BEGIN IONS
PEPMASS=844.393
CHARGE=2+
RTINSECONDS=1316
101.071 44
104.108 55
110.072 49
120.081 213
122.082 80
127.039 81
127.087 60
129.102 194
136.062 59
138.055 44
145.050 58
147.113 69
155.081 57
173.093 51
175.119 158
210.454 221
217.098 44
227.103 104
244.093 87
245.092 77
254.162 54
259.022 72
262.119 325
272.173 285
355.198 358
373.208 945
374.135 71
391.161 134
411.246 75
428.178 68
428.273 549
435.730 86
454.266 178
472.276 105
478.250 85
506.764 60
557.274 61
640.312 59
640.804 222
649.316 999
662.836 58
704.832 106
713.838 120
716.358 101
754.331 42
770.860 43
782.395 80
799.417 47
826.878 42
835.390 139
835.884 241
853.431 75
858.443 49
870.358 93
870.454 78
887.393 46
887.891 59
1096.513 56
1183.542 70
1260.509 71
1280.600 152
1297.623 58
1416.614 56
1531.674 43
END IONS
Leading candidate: FNEPSGGEAGAQDRPR, probability 0.99
Modified residues: none | Bond coverage: 9 of 15 | Order taken from the database: P4-S5, G6-E8, G10-D13
Matched peaks:
175.119,y1
272.173,y2
428.273,y3
799.417,y7
870.454,y8
435.730,y8^2
557.274,y11^2
1297.623,y13
649.316,y13^2
713.838,y14^2
770.860,y15^2
262.119,b2
391.161,b3
1260.509,b13
1416.614,b14
254.162,y2-H2O
411.246,y3-NH3
782.395,y7-NH3
853.431,y8-NH3
1096.513,y11-NH3
1183.542,y12-NH3
1280.600,y13-NH3
640.312,y13-H2O^2
640.804,y13-NH3^2
704.832,y14-H2O^2
245.092,b2-NH3
374.135,b3-NH3
835.390,precursor-H2O^2
835.884,precursor-NH3^2
227.103,int. EP
244.093,int. NE
428.178,int. NEPS
101.071,immonium Q
120.081,immonium F

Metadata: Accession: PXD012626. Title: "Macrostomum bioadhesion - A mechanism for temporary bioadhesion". The sample material stems from Macrostomum lignano. Recorded for this sample: strain: DV1. The protease used was trypsin. Recorded with HCD fragmentation (instrument: Q Exactive).